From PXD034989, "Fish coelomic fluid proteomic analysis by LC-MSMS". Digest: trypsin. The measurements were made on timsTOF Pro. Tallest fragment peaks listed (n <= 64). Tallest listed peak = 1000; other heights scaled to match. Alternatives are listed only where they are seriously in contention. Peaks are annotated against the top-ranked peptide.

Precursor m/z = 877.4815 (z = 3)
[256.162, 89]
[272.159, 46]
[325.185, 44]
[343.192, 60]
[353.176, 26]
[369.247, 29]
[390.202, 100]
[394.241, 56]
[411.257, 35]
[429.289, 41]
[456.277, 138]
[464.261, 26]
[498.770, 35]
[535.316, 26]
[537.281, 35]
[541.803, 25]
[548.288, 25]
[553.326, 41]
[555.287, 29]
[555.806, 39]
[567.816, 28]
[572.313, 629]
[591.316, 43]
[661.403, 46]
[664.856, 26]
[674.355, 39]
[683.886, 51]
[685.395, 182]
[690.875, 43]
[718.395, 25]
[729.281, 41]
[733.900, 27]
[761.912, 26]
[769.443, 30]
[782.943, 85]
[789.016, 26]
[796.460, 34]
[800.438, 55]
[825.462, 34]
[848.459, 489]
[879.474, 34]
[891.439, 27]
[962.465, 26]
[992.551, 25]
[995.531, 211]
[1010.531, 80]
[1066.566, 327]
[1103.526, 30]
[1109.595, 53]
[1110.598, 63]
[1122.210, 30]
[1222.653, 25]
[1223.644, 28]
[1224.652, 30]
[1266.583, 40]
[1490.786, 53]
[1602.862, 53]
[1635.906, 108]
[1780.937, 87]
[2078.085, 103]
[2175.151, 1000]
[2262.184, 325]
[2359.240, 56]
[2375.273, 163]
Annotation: 572.313 -> y5+ | 685.395 -> y6+ +L | 848.459 -> y7+ +Y | 995.531 -> y8+ +F | 1066.566 -> y9+ +A | 1222.653 -> y11+ +GV | 2078.085 -> y19+ | 2175.151 -> y20+ +P | 2262.184 -> y21+ +S | 2375.273 -> y22+ +L | 1223.644 -> y23++ +A | 256.162 -> b3+ +ALA | 369.247 -> b4+ +L | 456.277 -> b5+ +S | 553.326 -> b6+ +P | 782.943 -> b16++ | 1635.906 -> b17+ +A | 555.287 -> y5-NH3+ | 535.316 -> b6-H2O+ | 272.159 -> int ALS | 394.241 -> int PPAK
Suggested sequence: ALALSPPAKPLGYEGVAFYLPTAQR
Assignment confidence: highly likely
Competing matches: n/a
Formula: C124H192N30O33 | Precursor error: -1.6 ppm | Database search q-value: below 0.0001 | Protein match: Vitellogenin 3, phosvitinless (vtg3, A0A6P6KWK8) | Measured neutral mass: 2629.423 Da